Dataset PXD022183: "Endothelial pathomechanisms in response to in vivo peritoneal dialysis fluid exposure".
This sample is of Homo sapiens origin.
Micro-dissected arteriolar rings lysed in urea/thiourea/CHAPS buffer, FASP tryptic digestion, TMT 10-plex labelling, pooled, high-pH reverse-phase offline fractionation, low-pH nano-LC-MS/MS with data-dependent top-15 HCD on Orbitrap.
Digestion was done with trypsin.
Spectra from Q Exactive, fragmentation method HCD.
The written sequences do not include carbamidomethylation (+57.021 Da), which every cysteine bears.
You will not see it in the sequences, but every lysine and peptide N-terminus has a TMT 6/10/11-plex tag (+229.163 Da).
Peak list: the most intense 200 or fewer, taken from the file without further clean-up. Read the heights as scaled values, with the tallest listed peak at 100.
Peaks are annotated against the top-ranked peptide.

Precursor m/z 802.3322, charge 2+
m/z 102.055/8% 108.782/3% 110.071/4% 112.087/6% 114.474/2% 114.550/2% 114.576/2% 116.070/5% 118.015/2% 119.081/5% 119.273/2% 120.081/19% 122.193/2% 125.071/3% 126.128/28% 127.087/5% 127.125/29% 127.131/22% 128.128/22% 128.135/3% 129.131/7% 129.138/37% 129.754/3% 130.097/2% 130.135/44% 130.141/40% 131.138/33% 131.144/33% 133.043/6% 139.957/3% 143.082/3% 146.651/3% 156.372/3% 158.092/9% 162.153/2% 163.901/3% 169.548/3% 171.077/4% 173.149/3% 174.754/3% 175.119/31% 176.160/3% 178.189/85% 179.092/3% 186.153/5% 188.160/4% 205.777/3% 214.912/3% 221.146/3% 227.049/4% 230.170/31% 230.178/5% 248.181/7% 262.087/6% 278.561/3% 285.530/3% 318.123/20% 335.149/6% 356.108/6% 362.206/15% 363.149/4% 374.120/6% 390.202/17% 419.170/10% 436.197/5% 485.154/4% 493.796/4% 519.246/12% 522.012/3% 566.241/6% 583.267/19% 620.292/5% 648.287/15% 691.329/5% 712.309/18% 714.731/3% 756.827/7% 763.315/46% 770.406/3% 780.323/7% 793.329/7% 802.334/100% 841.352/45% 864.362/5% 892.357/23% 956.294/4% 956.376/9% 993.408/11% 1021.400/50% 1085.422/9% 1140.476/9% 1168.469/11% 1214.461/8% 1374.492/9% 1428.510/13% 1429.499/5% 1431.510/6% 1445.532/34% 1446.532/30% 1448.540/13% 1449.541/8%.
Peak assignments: 175.119 is y1 +R; 335.149 is y2 +C; 436.197 is y3 +T; 583.267 is y4 +F; 712.309 is y5 +E; 841.352 is y6 +E; 956.376 is y7 +D; 1085.422 is y8 +E; 1214.461 is y9 +E; 390.202 is b1 +C; 519.246 is b2 +E; 648.287 is b3 +E; 763.315 is b4 +D; 892.357 is b5 +E; 1021.400 is b6 +E; 1168.469 is b7 +F; 158.092 is y1-NH3; 318.123 is y2-NH3; 419.170 is y3-NH3; 566.241 is y4-NH3; 362.206 is a1; 620.292 is a3; 864.362 is a5; 993.408 is a6; 1140.476 is a7; 793.329 is prec-H2O²⁺; 802.334 is prec²⁺; 262.087 is int. TC; 356.108 is int. EED-H2O; 374.120 is int. EED; 102.055 is imm. E; 112.087 is imm. R-NH3; 120.081 is imm. F; 133.043 is imm. C(cam); 230.170 is whole tag; 126.128 is reporter; 127.125 is reporter; 127.131 is reporter; 128.128 is reporter; 128.135 is reporter; 129.131 is reporter; 129.138 is reporter; 130.135 is reporter; 130.141 is reporter; 131.138 is reporter; 131.144 is reporter
Plausible peptides:
1) CEEDEEFTCR (0.99)
Monoisotopic mass: 1602.6493 Da
Share of listed intensity explained: 71%
Bonds covered: 9 of 9
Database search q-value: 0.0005
Protein: Plasminogen (PLG, P00747)
Residues: 53-62
Organism: Homo sapiens